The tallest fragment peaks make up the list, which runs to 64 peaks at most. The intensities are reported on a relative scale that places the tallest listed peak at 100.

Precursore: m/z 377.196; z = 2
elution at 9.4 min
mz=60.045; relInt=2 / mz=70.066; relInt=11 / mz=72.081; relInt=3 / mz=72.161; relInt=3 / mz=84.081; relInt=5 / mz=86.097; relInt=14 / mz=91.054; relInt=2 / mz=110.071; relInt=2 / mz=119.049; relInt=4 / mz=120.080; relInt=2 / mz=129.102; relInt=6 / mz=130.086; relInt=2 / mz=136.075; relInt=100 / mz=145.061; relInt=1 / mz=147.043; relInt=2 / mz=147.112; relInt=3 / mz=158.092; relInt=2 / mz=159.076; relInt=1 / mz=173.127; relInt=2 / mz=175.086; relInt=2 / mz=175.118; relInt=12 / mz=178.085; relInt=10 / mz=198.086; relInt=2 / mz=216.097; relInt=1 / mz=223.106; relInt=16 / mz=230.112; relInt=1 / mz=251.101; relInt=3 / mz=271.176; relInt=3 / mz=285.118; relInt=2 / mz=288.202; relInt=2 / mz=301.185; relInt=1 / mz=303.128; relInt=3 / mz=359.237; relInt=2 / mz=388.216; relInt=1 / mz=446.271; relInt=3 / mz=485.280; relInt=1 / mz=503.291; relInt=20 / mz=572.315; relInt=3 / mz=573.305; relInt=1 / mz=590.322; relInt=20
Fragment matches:
| m/z | ion |
|---|---|
| 175.12 | y1 +R |
| 288.20 | y2 +I |
| 359.24 | y3 +A |
| 446.27 | y4 +S |
| 503.29 | y5 +G |
| 590.32 | y6 +S |
| 251.10 | b2 +YS |
| 158.09 | y1-NH3 |
| 271.18 | y2-NH3 |
| 485.28 | y5-H2O |
| 572.32 | y6-H2O |
| 223.11 | a2 |
| 145.06 | internal SG |
| 159.08 | internal SA |
| 198.09 | internal GSA-H2O |
| 216.10 | internal GSA |
| 303.13 | internal SGSA |
| 60.05 | immonium S |
| 86.10 | immonium L/I |
| 136.08 | immonium Y |
Rank 1: YSGSAIR
Chance of being right: 0.99
PTMs: none; Elemental formula: C32H52N10O11; Monoisotopic mass: 752.3817 Da; Share of listed intensity explained: 77%; Source protein: Ferredoxin--NAD(+) reductase (NITMOv2_1384, A0A0K2GA10); Residues: 406-412; Measured neutral mass: 752.377 Da; Order taken from the database: none

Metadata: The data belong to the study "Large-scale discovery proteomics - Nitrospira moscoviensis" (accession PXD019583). The specimen is from Nitrospira moscoviensis. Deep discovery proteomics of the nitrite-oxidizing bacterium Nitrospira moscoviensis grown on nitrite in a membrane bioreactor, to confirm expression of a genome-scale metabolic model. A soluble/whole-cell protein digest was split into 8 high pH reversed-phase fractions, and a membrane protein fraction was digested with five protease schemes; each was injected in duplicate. Recorded for this sample: run type: fraction series; strain: M-1; genome: NZ_CP011801.1; material: cells; medium: NOB mineral salts medium with nitrite; setting: membrane bioreactor, steady state; extract: soluble protein fraction, high pH reversed-phase fractionated; fraction: high pH fraction 2. The protease used was trypsin. These spectra were measured on Q Exactive.